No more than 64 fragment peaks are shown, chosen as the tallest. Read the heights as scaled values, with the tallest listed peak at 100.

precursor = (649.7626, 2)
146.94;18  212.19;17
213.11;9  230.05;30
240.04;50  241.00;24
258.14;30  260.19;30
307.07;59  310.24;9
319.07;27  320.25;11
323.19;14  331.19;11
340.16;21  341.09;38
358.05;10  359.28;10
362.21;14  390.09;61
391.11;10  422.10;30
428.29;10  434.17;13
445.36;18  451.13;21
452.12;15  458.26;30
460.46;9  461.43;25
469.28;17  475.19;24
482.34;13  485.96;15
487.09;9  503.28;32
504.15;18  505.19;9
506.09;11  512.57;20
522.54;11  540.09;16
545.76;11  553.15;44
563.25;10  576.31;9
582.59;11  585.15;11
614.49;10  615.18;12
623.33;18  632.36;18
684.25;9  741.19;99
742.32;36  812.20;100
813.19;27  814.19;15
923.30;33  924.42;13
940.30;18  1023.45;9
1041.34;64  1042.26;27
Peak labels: {"146.94": "y1 +K", "307.07": "y2 +C(+57.02)", "422.10": "y3 +D", "553.15": "y4 +M", "684.25": "y5 +M", "741.19": "y6 +G", "812.20": "y7 +A", "940.30": "y8 +Q", "1041.34": "y9 +T", "585.15": "y10++ +Q", "258.14": "b2 +EQ", "615.18": "b6", "923.30": "y8-NH3", "240.04": "b2-H2O", "341.09": "b3-H2O", "540.09": "b5-H2O", "230.05": "a2", "331.19": "a3", "742.32": "y6 isotope", "813.19": "y7 isotope", "924.42": "y8-NH3 isotope", "1042.26": "y9 isotope"}
Best candidate: EQTQAGMMDC(+57.02)K
Assignment confidence: 0.99
Could also be: none found
Modifications: carbamidomethylation on C10; Molecular formula: C49H83N15O20S3; Precursor mass error: +0.4 ppm; Bond coverage: 10 of 10; Neutral mass: 1297.511 Da

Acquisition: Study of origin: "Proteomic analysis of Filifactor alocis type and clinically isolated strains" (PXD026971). Sample organism: Filifactor alocis. Proteins were proteolysed with trypsin. Fragmentation was carried out by HCD, with Orbitrap Fusion as the instrument. Expect fragment mass errors of up to 0.5 m/z.